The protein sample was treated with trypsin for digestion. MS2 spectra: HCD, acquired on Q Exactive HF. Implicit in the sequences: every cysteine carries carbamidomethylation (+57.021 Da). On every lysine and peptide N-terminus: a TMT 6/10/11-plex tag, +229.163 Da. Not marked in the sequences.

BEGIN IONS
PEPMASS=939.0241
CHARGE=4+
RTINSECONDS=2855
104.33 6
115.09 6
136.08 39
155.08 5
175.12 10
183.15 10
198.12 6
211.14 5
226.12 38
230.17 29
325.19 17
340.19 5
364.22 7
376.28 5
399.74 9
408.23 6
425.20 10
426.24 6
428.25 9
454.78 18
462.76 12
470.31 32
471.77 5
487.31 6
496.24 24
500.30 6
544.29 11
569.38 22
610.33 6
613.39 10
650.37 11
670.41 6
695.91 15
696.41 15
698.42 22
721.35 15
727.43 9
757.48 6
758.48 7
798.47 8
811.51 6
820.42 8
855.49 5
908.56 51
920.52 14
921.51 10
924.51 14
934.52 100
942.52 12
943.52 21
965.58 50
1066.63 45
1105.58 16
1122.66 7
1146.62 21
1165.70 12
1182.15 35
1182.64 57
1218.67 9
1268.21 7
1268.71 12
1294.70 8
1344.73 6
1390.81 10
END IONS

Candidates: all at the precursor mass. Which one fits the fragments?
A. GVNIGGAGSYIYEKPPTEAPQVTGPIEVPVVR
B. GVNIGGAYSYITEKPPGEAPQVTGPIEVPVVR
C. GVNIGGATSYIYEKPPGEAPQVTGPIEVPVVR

A fits best.

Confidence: 99%
Assignments: 934.52 [b14++]; 1182.64 [b19++ isotope]; 908.56 [y8]; 965.58 [y9]; 1066.63 [y10]; 136.08 [immonium Y]; 226.12 [internal PQ]; 1182.15 [b19++]; 470.31 [y4]; 230.17 [tag ion]; 496.24 [internal PPTEA]; 698.42 [y6]; 569.38 [y5]; 1146.62 [b18++]; 943.52 [y18++]; 454.78 [y8++]; 325.19 [internal PQV]; 1105.58 [b10]; 696.41 [y13++ isotope]; 695.91 [y13++]; 924.51 [b9-H2O]; 942.52 [b9]; 1268.71 [y21++ isotope]; 1165.70 [y11]; 650.37 [internal YEK]; 613.39 [b4]; 183.15 [internal PI-CO]; 425.20 [internal PPTE]; 175.12 [y1]; 1390.81 [y13]; 727.43 [b6]; 1218.67 [b11]; 798.47 [b7]; 1294.70 [b21++]; 1268.21 [y21++]; 500.30 [b3]; 670.41 [b5]; 811.51 [y7]; 198.12 [internal PQ-CO]; 487.31 [internal EK]; 855.49 [b8]; 340.19 [internal PIE]; 211.14 [internal PI]; 155.08 [internal GP]